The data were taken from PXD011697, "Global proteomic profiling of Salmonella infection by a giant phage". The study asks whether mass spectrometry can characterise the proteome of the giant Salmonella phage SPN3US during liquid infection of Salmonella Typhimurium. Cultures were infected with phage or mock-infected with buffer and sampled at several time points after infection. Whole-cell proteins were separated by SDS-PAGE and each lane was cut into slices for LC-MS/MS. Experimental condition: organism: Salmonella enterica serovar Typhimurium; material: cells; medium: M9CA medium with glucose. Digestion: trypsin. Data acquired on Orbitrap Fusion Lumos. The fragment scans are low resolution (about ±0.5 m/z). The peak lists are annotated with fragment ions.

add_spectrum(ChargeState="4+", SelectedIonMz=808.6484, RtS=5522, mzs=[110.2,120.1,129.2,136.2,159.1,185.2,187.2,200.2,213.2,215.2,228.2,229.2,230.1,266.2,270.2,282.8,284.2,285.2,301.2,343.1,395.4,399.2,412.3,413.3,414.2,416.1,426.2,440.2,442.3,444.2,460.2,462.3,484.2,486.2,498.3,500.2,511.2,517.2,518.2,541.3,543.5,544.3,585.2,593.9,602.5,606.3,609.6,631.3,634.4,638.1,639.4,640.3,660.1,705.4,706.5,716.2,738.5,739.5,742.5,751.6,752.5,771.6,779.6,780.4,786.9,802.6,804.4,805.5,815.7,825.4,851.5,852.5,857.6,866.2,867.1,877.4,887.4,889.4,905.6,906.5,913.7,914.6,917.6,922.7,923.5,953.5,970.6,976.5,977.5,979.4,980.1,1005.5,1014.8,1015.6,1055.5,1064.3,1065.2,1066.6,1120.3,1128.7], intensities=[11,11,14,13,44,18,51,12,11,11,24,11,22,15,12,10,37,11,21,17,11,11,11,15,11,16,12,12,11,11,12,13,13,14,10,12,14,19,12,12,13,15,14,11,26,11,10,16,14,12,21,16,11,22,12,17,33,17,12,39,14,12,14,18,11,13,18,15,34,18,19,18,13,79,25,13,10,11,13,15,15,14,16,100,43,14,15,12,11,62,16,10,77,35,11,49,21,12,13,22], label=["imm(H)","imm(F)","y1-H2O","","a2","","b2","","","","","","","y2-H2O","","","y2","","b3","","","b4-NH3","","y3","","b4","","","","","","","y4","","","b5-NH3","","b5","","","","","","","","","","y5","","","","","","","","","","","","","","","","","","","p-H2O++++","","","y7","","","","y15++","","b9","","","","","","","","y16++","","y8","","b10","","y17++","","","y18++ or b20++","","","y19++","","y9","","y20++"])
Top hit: DANDTGSTDVQVALLTAQIN(deam)HLQGHFAEHK (favoured, 80%); else DANDTGSTDVQVALLTAQ(deam)INHLQGHFAEHK (outside chance, 15%)
Same sequence; the site is what is uncertain.
Neutral mass: 3230.564 Da